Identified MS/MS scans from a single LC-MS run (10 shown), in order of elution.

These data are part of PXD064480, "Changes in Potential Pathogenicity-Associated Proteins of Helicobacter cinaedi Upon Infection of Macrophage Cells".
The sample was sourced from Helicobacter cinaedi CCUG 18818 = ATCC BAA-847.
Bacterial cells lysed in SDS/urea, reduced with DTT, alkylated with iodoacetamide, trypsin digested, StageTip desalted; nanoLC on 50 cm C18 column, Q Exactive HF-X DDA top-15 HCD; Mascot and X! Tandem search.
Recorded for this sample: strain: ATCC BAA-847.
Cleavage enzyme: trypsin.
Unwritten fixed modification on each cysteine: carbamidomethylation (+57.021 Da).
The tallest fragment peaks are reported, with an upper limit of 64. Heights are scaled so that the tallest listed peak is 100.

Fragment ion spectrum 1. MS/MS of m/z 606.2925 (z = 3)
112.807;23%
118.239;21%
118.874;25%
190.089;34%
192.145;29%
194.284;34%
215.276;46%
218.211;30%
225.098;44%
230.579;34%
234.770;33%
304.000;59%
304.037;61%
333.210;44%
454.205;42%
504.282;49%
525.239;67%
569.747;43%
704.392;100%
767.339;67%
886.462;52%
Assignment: SHSAAAQGGM[+15.9949]QASLGNSVK (0.90)
Theoretical neutral mass: 1815.8534 Da
Precursor error: +1.3 ppm
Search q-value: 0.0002
Protein match: Fumarate reductase flavoprotein subunit (frdA, A0AAI8MPC7)
Residues: 42-60
Residues the ladder does not order: S1-H2, S3-A5, Q7-G9, M10-A12, S13-L14, G15-N16, S17-K19
Labelled peaks: 333.210 is y3, 504.282 is y5, 704.392 is y7, 225.098 is b2, 454.205 is b5, 525.239 is b6, 767.339 is b9, 886.462 is y9-NH3

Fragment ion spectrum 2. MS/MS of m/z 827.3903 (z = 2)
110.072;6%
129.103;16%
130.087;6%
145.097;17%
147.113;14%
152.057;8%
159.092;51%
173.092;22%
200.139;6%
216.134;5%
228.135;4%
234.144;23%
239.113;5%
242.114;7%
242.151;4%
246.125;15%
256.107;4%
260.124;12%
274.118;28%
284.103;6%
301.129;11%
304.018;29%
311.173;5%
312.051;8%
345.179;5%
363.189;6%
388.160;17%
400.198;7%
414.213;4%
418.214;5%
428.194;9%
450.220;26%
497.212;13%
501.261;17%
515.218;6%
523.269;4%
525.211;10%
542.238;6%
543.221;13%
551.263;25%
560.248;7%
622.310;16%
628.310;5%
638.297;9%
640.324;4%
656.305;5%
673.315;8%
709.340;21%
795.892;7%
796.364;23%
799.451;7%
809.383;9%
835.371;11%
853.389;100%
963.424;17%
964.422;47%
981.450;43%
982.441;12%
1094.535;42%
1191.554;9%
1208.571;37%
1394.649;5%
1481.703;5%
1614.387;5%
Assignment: TASWNLQGSSATSESK (0.99)
Theoretical neutral mass: 1652.7642 Da
Precursor error: +1.1 ppm
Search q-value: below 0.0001
Residues the ladder does not order: T1-A2
Labelled peaks: 147.113 is y1, 234.144 is y2, 363.189 is y3, 450.220 is y4, 551.263 is y5, 622.310 is y6, 709.340 is y7, 796.364 is y8, 853.389 is y9, 981.450 is y10, 1094.535 is y11, 1208.571 is y12, 1394.649 is y13, 1481.703 is y14, 173.092 is b2, 260.124 is b3, 560.248 is b5, 129.103 is y1-H2O, 130.087 is y1-NH3, 216.134 is y2-H2O, 345.179 is y3-H2O, 835.371 is y9-H2O, 963.424 is y10-H2O, 964.422 is y10-NH3, 1191.554 is y12-NH3, 242.114 is b3-H2O, 428.194 is b4-H2O, 542.238 is b5-H2O, 543.221 is b5-NH3, 656.305 is b6-NH3, 145.097 is a2, 200.139 is internal-NL-CO, 228.135 is internal-NL, 242.151 is internal-LQ, 246.125 is internal-SW-CO, 256.107 is internal-SW-H2O, 274.118 is internal-SW, 301.129 is internal-WN, 388.160 is internal-SWN, 414.213 is internal-WNL, 159.092 is immonium W

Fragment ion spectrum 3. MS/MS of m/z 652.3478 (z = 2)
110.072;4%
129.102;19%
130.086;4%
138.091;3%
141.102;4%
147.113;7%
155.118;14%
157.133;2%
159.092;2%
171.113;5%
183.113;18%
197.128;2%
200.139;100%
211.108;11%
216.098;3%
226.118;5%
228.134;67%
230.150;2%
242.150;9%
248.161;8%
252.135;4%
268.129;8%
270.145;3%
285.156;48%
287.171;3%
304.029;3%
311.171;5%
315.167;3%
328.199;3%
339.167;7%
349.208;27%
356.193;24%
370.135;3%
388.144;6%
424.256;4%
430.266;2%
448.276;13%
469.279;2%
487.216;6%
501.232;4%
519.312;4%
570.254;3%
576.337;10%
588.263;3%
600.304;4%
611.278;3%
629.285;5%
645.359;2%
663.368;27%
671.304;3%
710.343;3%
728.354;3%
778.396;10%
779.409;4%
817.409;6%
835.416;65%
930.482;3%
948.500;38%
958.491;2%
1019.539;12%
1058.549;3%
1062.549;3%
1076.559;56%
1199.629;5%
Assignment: NLGALGDSGAVTTK (0.99)
Theoretical neutral mass: 1302.6779 Da
Precursor error: +2.4 ppm
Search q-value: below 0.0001
Residues the ladder does not order: N1-L2
Labelled peaks: 147.113 is y1, 248.161 is y2, 349.208 is y3, 448.276 is y4, 519.312 is y5, 576.337 is y6, 663.368 is y7, 778.396 is y8, 835.416 is y9, 948.500 is y10, 1019.539 is y11, 1076.559 is y12, 228.134 is b2, 285.156 is b3, 356.193 is b4, 469.279 is b5, 728.354 is b8, 129.102 is y1-H2O, 130.086 is y1-NH3, 230.150 is y2-H2O, 430.266 is y4-H2O, 645.359 is y7-H2O, 817.409 is y9-H2O, 930.482 is y10-H2O, 1058.549 is y12-H2O, 211.108 is b2-NH3, 268.129 is b3-NH3, 339.167 is b4-NH3, 710.343 is b8-H2O, 200.139 is a2, 328.199 is a4, 171.113 is internal-LG, 216.098 is internal-SGA, 242.150 is internal-LGA, 315.167 is internal-SGAV

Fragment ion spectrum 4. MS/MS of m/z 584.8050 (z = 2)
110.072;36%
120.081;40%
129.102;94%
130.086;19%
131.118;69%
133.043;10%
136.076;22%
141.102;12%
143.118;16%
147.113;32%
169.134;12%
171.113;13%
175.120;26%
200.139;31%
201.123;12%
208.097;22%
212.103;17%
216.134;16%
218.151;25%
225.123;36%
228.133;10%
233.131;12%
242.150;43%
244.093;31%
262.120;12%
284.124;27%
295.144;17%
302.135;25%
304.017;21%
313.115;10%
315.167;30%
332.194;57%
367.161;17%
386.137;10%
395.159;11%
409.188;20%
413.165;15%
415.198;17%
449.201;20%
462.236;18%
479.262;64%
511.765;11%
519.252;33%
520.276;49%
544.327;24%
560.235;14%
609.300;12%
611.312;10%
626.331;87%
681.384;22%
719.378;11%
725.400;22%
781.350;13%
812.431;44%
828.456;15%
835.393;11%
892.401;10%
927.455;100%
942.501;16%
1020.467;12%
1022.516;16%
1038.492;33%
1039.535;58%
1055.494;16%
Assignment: IQDSVFFNAK (0.99)
Theoretical neutral mass: 1167.5924 Da
Precursor error: +2.6 ppm
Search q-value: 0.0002
Protein match: NAD dependent epimerase/dehydratase family protein (HCBAA847_0844, A0AAI8QGL4)
Residues: 26-35
Residues the ladder does not order: I1-Q2
Labelled peaks: 147.113 is y1, 218.151 is y2, 332.194 is y3, 479.262 is y4, 626.331 is y5, 725.400 is y6, 812.431 is y7, 927.455 is y8, 242.150 is b2, 129.102 is y1-H2O, 130.086 is y1-NH3, 200.139 is y2-H2O, 201.123 is y2-NH3, 315.167 is y3-NH3, 462.236 is y4-NH3, 609.300 is y5-NH3, 1038.492 is y9-NH3, 519.252 is y9-H2O^2, 225.123 is b2-NH3, 244.093 is internal-QD, 262.120 is internal-FN, 284.124 is internal-DSV-H2O, 295.144 is internal-FF, 302.135 is internal-DSV, 409.188 is internal-FFN, 449.201 is internal-DSVF, 120.081 is immonium F

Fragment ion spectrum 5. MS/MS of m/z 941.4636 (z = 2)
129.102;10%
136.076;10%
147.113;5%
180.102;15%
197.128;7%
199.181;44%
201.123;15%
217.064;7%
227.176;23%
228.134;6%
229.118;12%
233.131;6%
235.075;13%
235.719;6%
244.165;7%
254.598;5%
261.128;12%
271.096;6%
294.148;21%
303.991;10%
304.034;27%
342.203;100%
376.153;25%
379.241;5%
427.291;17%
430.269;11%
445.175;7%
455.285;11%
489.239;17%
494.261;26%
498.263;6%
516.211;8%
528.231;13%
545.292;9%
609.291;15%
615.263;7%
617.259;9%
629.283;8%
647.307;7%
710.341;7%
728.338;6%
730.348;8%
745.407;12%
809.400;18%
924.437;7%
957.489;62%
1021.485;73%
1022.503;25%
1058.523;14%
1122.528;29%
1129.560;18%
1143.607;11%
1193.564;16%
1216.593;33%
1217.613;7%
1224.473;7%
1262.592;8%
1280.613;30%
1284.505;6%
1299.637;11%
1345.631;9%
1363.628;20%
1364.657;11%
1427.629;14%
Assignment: IIDIM[+15.9949]SATPDTVDSLM[+15.9949]K (0.99)
Theoretical neutral mass: 1880.9111 Da
Precursor error: +0.8 ppm
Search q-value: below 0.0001
Protein match: Small ribosomal subunit protein uS10 (rpsJ, A0AAI8MHZ5)
Residues: 71-87
Residues the ladder does not order: T11-V12, S14-L15
Labelled peaks: 147.113 is y1, 294.148 is y2, 494.261 is y4, 609.291 is y5, 809.400 is y7, 924.437 is y8, 1021.485 is y9, 1122.528 is y10, 1193.564 is y11, 1280.613 is y12, 1427.629 is y13, 227.176 is b2, 342.203 is b3, 455.285 is b4, 129.102 is y1-H2O, 430.269 is y4-CH4SO, 545.292 is y5-CH4SO, 745.407 is y7-CH4SO, 957.489 is y9-CH4SO, 1262.592 is y12-H2O, 199.181 is a2, 427.291 is a4, 201.123 is internal-TV, 217.064 is internal-M[+15.9949]S-H2O, 229.118 is internal-ID, 233.131 is internal-IM[+15.9949]-CO, 235.075 is internal-M[+15.9949]S, 261.128 is internal-IM[+15.9949], 376.153 is internal-DIM[+15.9949], 489.239 is internal-IDIM[+15.9949], 528.231 is internal-PDTVD, 615.263 is internal-PDTVDS

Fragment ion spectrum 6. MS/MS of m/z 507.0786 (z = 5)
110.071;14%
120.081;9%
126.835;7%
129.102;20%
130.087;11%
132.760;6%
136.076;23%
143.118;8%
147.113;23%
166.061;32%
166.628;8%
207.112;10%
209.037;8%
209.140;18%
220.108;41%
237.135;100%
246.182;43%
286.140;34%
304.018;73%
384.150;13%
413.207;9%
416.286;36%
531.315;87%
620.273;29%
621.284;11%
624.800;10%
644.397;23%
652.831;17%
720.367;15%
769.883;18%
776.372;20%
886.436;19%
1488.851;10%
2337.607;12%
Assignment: VHPGDNVGLGKDHTIYALIDGIVK (0.90)
Theoretical neutral mass: 2530.3544 Da
Precursor error: +0.9 ppm
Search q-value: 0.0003
Protein match: Large ribosomal subunit protein bL27 (rpmA, A0AAI8QGT6)
Residues: 45-68
Residues the ladder does not order: V1-H2, P3-N6, V7-G8, L9-L18, G21-I22
Labelled peaks: 147.113 is y1, 246.182 is y2, 416.286 is y4, 531.315 is y5, 644.397 is y6, 237.135 is b2, 620.273 is b6, 776.372 is b8, 129.102 is y1-H2O, 130.087 is y1-NH3, 209.140 is a2, 286.140 is internal-IDG, 384.150 is internal-PGDN, 110.071 is immonium H, 136.076 is immonium Y

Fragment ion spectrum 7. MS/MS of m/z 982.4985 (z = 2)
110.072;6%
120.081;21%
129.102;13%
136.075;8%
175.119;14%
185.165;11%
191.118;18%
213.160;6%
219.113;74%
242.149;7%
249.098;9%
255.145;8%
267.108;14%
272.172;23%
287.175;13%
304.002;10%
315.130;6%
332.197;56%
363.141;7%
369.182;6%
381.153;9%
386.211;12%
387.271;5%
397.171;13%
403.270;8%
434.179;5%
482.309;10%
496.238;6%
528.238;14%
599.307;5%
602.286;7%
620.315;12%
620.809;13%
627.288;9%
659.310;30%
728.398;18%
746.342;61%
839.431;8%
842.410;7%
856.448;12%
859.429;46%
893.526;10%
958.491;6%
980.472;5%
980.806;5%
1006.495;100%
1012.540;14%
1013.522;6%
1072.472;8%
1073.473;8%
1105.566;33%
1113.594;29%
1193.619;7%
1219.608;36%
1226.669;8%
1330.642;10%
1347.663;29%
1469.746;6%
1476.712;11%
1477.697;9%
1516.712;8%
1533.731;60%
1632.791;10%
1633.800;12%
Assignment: FALVGEQNVFLSGSENPR (0.99)
Theoretical neutral mass: 1962.9799 Da
Precursor error: +1.3 ppm
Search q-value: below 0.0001
Residues the ladder does not order: F1-A2, S14-E15
Labelled peaks: 175.119 is y1, 272.172 is y2, 386.211 is y3, 602.286 is y5, 659.310 is y6, 746.342 is y7, 1006.495 is y9, 1219.608 is y11, 1347.663 is y12, 1476.712 is y13, 1533.731 is y14, 1632.791 is y15, 219.113 is b2, 332.197 is b3, 859.429 is b8, 958.491 is b9, 1105.566 is b10, 255.145 is y2-NH3, 1330.642 is y12-NH3, 1516.712 is y14-NH3, 842.410 is b8-NH3, 191.118 is a2, 185.165 is internal-LV-CO, 213.160 is internal-LV, 315.130 is internal-GEQ, 120.081 is immonium F, 1633.800 is y15 isotope

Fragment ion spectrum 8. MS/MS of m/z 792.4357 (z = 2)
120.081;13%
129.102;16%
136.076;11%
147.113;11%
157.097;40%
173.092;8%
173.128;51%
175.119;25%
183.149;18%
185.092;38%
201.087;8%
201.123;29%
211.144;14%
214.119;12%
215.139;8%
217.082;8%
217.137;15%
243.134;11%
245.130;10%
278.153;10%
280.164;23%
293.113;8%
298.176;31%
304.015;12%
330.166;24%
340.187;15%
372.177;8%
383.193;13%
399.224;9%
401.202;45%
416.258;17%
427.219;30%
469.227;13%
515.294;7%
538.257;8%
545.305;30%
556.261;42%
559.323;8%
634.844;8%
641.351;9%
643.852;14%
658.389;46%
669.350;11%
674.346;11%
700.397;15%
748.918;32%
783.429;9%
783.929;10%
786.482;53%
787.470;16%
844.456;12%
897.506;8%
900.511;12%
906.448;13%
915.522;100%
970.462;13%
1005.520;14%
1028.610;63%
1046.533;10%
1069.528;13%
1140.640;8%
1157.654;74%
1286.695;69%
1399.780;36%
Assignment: SPLEEIEKLEQLR (0.99)
Theoretical neutral mass: 1582.8566 Da
Precursor error: +0.1 ppm
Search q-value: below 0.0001
Protein match: 3-deoxy-D-manno-octulosonate cytidylyltransferase (kdsB, A0AAI8QH08)
Residues: 193-205
Residues the ladder does not order: Q11-L12
Labelled peaks: 175.119 is y1, 416.258 is y3, 545.305 is y4, 658.389 is y5, 786.482 is y6, 915.522 is y7, 1028.610 is y8, 1157.654 is y9, 1286.695 is y10, 643.852 is y10^2, 1399.780 is y11, 700.397 is y11^2, 748.918 is y12^2, 185.092 is b2, 298.176 is b3, 427.219 is b4, 556.261 is b5, 669.350 is b6, 634.844 is y10-H2O^2, 280.164 is b3-H2O, 538.257 is b5-H2O, 157.097 is a2, 399.224 is a4, 641.351 is a6, 783.429 is precursor-H2O^2, 783.929 is precursor-NH3^2, 183.149 is internal-PL-CO, 211.144 is internal-PL, 215.139 is internal-LE-CO, 243.134 is internal-LE, 340.187 is internal-PLE, 372.177 is internal-LEE, 469.227 is internal-PLEE
Looks chimeric with: MIYEMAGIDEALAR, charge 2, m/z 791.88; its peaks: 245.130 is b2, 559.323 is y5, 674.346 is y6, 844.456 is y8, 1046.533 is y10

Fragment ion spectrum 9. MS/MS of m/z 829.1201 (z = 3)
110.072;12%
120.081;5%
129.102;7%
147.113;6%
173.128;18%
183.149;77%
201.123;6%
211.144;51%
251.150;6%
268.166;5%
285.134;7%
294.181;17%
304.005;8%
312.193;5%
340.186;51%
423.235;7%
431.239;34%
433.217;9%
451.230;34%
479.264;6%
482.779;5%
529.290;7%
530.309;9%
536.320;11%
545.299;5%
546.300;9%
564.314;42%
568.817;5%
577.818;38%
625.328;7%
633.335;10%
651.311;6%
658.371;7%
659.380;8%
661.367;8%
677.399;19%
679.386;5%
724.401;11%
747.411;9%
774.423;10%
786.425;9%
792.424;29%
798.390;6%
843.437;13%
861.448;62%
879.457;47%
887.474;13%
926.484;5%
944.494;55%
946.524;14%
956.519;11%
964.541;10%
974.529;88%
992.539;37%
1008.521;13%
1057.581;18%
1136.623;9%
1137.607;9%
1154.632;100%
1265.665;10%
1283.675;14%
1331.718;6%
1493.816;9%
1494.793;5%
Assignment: EALHILDSIPIEPLGTQQVHFK (0.99)
Theoretical neutral mass: 2484.3377 Da
Precursor error: +0.3 ppm
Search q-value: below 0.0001
Protein match: Molybdopterin molybdenumtransferase (moeA_1, A0AAI8QH33)
Residues: 12-33
Residues the ladder does not order: E1-H4
Labelled peaks: 147.113 is y1, 294.181 is y2, 431.239 is y3, 530.309 is y4, 658.371 is y5, 786.425 is y6, 887.474 is y7, 944.494 is y8, 1057.581 is y9, 529.290 is y9^2, 1154.632 is y10, 577.818 is y10^2, 1283.675 is y11, 1493.816 is y13, 747.411 is y13^2, 451.230 is b4, 564.314 is b5, 677.399 is b6, 792.424 is b7, 879.457 is b8, 992.539 is b9, 545.299 is b10^2, 1331.718 is b12, 129.102 is y1-H2O, 926.484 is y8-H2O, 1136.623 is y10-H2O, 1137.607 is y10-NH3, 568.817 is y10-H2O^2, 1265.665 is y11-H2O, 633.335 is y11-H2O^2, 433.217 is b4-H2O, 546.300 is b5-H2O, 861.448 is b8-H2O, 974.529 is b9-H2O, 423.235 is a4, 536.320 is a5, 964.541 is a9, 173.128 is internal-SI-CO, 183.149 is internal-IP-CO, 201.123 is internal-SI, 211.144 is internal-IP, 251.150 is internal-LH, 268.166 is internal-PLG, 285.134 is internal-HF, 340.186 is internal-PIE, 479.264 is internal-HILD, 625.328 is internal-PLGTQQ, 110.072 is immonium H, 120.081 is immonium F

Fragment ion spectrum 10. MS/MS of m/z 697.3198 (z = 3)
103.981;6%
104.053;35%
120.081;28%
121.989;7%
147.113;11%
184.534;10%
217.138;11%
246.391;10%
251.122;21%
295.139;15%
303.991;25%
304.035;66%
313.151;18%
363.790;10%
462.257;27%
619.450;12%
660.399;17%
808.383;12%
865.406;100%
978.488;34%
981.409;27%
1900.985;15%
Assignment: MFDPSQFGAMLGSMQDSIK (0.90)
Theoretical neutral mass: 2088.9319 Da
Precursor error: +2.7 ppm
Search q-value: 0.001
Protein match: Nucleoid-associated protein HCBAA847_0551 (ybaB, A0AAI8QGK8)
Residues: 1-19
Residues the ladder does not order: M1-A9, S13-Q15, D16-I18
Labelled peaks: 147.113 is y1, 462.257 is y4, 808.383 is y7, 865.406 is y8, 978.488 is y9, 981.409 is b9, 251.122 is a2, 295.139 is internal-PSQ-H2O, 313.151 is internal-PSQ, 104.053 is immonium M, 120.081 is immonium F